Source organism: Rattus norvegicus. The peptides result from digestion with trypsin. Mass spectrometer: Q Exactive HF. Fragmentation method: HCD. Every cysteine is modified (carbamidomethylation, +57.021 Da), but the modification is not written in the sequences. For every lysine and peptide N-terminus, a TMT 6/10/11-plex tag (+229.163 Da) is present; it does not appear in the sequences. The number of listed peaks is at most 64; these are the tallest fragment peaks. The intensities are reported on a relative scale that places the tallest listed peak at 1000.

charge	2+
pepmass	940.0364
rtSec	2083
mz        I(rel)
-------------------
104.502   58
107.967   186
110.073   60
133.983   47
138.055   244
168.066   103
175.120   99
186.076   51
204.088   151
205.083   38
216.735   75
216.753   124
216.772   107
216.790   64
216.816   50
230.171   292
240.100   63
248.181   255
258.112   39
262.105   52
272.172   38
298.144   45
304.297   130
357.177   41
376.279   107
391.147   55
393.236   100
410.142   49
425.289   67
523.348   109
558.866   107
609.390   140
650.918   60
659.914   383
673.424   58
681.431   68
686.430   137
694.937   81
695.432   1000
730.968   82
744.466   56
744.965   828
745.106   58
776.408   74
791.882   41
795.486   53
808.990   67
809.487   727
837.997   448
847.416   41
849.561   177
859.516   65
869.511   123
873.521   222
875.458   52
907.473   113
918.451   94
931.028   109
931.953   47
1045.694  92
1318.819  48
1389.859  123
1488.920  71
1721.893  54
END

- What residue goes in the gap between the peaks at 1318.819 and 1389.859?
  The distance between the peaks is 71.040, which fits the residue mass of alanine (A), 71.037.

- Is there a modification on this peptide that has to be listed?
  No, nothing to report.

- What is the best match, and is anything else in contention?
  YVKPVATTAVEGAD - 0.99

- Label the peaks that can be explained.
  205.08 → y2
230.17 → intact tag
240.10 → internal EGA-H2O
258.11 → internal EGA
262.11 → y3
357.18 → internal AVEG
391.15 → y4
393.24 → b1
609.39 → b7 2+
659.91 → b8 2+
686.43 → b9-H2O 2+
695.43 → b9 2+
744.97 → b10 2+
809.49 → b11 2+
838.00 → b12 2+
849.56 → b3
873.52 → b13 2+
931.03 → precursor-H2O 2+
1045.69 → b5
1318.82 → b8
1389.86 → b9
1488.92 → b10